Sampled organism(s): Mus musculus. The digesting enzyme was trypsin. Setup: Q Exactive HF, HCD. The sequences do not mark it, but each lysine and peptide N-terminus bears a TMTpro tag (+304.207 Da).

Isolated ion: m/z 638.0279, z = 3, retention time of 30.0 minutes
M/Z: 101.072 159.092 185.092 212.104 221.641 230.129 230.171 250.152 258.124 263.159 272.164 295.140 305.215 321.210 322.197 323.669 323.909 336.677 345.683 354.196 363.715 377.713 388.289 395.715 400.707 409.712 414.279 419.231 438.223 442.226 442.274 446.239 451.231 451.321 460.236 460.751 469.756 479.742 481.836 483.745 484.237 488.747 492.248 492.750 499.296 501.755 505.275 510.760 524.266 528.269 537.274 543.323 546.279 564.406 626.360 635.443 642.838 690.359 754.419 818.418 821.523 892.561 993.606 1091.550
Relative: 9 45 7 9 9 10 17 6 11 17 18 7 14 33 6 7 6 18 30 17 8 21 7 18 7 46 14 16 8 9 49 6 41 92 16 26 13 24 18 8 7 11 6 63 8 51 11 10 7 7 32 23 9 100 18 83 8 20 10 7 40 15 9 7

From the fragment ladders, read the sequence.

For the precursor at m/z 638.0279 in charge state 3+, the neutral mass is 1911.062 Da.

y series, C-terminal residue first, counted from water plus a proton (19.018):
y1 451.321: +432.303 = K(+304.21)
y2 564.406: +113.085 = L/I
y3 635.443: +71.037 = A
y4 821.523: +186.080 = W
y5 892.561: +71.038 = A
y6 993.606: +101.045 = T
Subtracting the last y ion from MH+: 918.46 = an open gap

Start at 1.007 (a proton) and follow the b series from the N-terminus:
b1 442.274: +441.267 = H with the terminal +304.21
b2 543.323: +101.049 = T
b3 690.359: +147.036 = M(+15.99)
b4 818.418: +128.059 = Q
b(n) 1091.550: +273.132 = an open gap

From b 818.418, y 993.606 and the neutral mass: 101.05 = T

The match is HTM[Oxidation]QTTAWALK (calculated mass 1911.053 Da). These steps cannot tell L from I.

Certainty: confident
Peak labels:
451.32 → y1
564.41 → y2
635.44 → y3
821.52 → y4
892.56 → y5
993.61 → y6
442.27 → b1
221.64 → b1^2+
543.32 → b2
272.16 → b2^2+
690.36 → b3
345.68 → b3^2+
818.42 → b4
409.71 → b4^2+
460.24 → b5^2+
510.76 → b6^2+
1091.55 → b7
546.28 → b7^2+
263.16 → b2-H2O^2+
626.36 → b3-CH4SO
336.68 → b3-H2O^2+
754.42 → b4-CH4SO
400.71 → b4-H2O^2+
451.23 → b5-H2O^2+
501.76 → b6-H2O^2+
537.27 → b7-H2O^2+
414.28 → a1
230.13 → int AW-CO
258.12 → int AW
101.07 → imm(Q)
159.09 → imm(W)
305.22 → cleaved tag